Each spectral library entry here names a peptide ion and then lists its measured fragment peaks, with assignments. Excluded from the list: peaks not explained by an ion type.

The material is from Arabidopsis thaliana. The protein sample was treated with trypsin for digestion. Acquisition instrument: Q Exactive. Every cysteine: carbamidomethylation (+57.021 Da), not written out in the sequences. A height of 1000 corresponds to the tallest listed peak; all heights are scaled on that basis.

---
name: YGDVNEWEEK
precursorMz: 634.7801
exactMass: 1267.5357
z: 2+
x: [129.103, 130.087, 136.077, 147.114, 159.093, 193.098, 221.093, 244.096, 258.146, 276.156, 316.131, 336.121, 387.188, 405.203, 430.176, 445.177, 458.190, 559.219, 591.281, 702.308, 720.317, 817.343, 834.369, 933.437, 1048.460, 1105.486]
ab: [231, 91, 1000, 139, 61, 85, 155, 59, 100, 89, 34, 326, 113, 68, 48, 35, 33, 37, 175, 47, 72, 38, 257, 138, 133, 319]
ann: ["y1-18", "y1-17", "Imm-Y", "y1", "Imm-W", "a2", "b2", "int NE", "y2-18", "y2", "int EW", "b3", "y3-18", "y3", "int NEW", "int EWE", "int DVNE", "int NEWE", "y4", "y5-18", "y5", "y6-17", "y6", "y7", "y8", "y9"]
Chance of being right: 99%

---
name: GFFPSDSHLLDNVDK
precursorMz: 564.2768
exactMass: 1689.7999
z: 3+
x: [120.082, 129.103, 130.087, 147.114, 157.098, 177.103, 185.093, 205.098, 225.100, 262.141, 300.122, 361.211, 387.155, 447.227, 475.254, 477.262, 520.773, 524.213, 590.282, 621.806, 637.298, 670.333, 703.368, 743.866, 816.451, 953.509, 1040.539, 1242.603]
ab: [1000, 98, 62, 96, 29, 260, 26, 102, 22, 114, 30, 20, 21, 50, 52, 23, 34, 54, 55, 75, 52, 180, 96, 24, 89, 36, 31, 36]
ann: ["Imm-F", "y1-18", "y1-17", "y1", "int PS-28", "a2", "int PS", "b2", "int SH", "y2", "int PSD", "y3", "int PSDS", "y12^3+", "y4", "y8^2+", "y9^2+", "int PSDSH", "y5", "y11^2+", "int PSDSHL", "y12^2+", "y6", "y13^2+", "y7", "y8", "y9", "y11"]
Chance of being right: 99%

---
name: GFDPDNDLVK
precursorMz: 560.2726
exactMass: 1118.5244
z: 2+
x: [120.082, 129.103, 130.087, 147.114, 177.103, 185.092, 205.098, 213.089, 263.105, 320.125, 359.267, 400.714, 442.159, 555.249, 588.341, 800.423, 915.448]
ab: [937, 242, 86, 235, 1000, 46, 350, 45, 75, 66, 64, 215, 187, 171, 57, 568, 179]
ann: ["Imm-F", "y1-18", "y1-17", "y1", "a2", "int DP-28", "b2", "int DP", "int FD", "b3", "y3", "y7^2+", "int DPDN", "int PDNDL", "y5", "y7", "y8"]
Chance of being right: 99%

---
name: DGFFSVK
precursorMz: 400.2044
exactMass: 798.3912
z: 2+
x: [120.082, 129.103, 130.087, 145.062, 147.114, 159.113, 173.057, 177.103, 187.109, 205.099, 207.113, 217.098, 228.172, 235.108, 246.182, 267.149, 292.131, 295.143, 314.178, 320.125, 333.215, 364.168, 382.179, 462.273, 480.284, 627.354, 684.377]
ab: [1000, 147, 141, 115, 279, 47, 92, 94, 16, 12, 14, 28, 12, 44, 158, 56, 14, 45, 10, 31, 252, 58, 31, 55, 451, 98, 58]
ann: ["Imm-F", "y1-18", "y1-17", "a2", "y1", "int SV-28", "b2", "int GF-28", "int SV", "int GF", "int FS-28", "int FS-18", "y2-18", "int FS", "y2", "int FF-28", "a3", "int FF", "y5^2+", "b3", "y3", "int FFS-18", "int FFS", "y4-18", "y4", "y5", "y6"]
Chance of being right: 99%